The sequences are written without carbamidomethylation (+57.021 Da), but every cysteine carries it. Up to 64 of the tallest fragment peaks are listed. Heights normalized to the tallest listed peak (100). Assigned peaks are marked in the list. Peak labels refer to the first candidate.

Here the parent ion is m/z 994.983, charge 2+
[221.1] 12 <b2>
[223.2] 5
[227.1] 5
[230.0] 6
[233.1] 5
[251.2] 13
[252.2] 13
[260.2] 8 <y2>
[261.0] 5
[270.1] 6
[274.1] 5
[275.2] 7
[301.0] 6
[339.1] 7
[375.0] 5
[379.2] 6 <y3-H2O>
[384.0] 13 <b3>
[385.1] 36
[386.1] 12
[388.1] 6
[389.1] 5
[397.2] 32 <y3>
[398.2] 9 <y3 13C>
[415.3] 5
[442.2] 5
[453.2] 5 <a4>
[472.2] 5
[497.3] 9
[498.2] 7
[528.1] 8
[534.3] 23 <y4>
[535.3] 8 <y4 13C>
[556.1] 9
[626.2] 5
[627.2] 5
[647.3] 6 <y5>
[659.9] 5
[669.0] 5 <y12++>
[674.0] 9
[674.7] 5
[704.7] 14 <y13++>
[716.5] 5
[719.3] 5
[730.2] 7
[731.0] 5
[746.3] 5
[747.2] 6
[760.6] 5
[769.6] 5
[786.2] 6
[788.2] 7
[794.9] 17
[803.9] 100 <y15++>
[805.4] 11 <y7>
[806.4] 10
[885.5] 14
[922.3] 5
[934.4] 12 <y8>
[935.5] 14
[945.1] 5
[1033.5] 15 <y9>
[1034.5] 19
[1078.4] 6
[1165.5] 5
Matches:
1. YGYPTADGMVESALHHIK | 99%
Chemical formula: C89H133N23O27S
Cleavages seen: 11 of 17
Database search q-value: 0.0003
Protein: 4-hydroxy-3-methylbut-2-en-1-yl diphosphate synthase (flavodoxin) (ispG, P54482)
Organism: Bacillus subtilis
Neutral mass: 1987.951 Da
Residues the ladder does not order: Y1-G2, P4-T5, D7-M9, S12-A13, I17-K18

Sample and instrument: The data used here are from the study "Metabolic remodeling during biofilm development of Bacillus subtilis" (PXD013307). The sample was sourced from Bacillus subtilis subsp. subtilis NCIB 3610 = ATCC 6051 = DSM 10. Sample conditions: strain: NCIB 3610; material: pellicle biofilm cells; time: 28 h. Enzymatic digestion was performed using trypsin. Precursors were fragmented using HCD. Fragment tolerance: 0.5 m/z.